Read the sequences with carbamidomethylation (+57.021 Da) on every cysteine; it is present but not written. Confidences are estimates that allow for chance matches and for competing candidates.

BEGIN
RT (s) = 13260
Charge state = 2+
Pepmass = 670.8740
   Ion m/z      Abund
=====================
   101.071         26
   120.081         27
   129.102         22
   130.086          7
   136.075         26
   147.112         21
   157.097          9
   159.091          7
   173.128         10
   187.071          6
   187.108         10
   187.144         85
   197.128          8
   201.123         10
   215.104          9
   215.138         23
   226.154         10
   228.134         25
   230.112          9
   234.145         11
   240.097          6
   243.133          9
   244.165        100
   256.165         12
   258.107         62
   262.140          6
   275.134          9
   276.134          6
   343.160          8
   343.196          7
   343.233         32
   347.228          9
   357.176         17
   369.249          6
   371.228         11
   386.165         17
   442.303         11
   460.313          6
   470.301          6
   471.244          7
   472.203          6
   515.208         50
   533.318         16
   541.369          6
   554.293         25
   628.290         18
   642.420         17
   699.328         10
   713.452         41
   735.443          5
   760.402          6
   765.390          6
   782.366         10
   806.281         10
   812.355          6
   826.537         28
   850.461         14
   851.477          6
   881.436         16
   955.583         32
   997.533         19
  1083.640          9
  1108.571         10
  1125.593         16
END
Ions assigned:
* 244.17 = y2
* 258.11 = b2
* 515.21 = b4
* 713.45 = y7
* 343.23 = y3
* 955.58 = y9
* 826.54 = y8
* 101.07 = Q immonium
* 228.13 = internal VQ
* 215.14 = internal EI-28
* 129.10 = y1-18
* 147.11 = y1
* 628.29 = b5
* 642.42 = y6
* 386.17 = b3
* 357.18 = internal VQE
* 533.32 = y10-18^2
* 881.44 = b8-18
* 371.23 = internal ATVV
* 442.30 = y4
* 201.12 = internal TV
* 173.13 = internal TV-28
* 699.33 = b6
* 226.15 = y2-18
* 782.37 = b7-18
* 1083.64 = y10
* 230.11 = a2
* 243.13 = internal EI
* 197.13 = internal VP
* 130.09 = y1-17
* 240.10 = b2-18
* 541.37 = y5
Match: (carb)-DVQEIATVVVPK
Est. probability: 99%
Elemental formula: C59H101N15O20
Share of listed intensity explained: 63%
Bond coverage: 10 of 11
Protein: Protein LLP homolog (LLPH, Q9BRT6)
Precursor neutral mass: 1339.733 Da
Order taken from the database: D1-V2

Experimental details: The sample was sourced from Homo sapiens. Recorded for this sample: material: cell line; strain: 59M. Digest: trypsin. Fragmentation was carried out by HCD.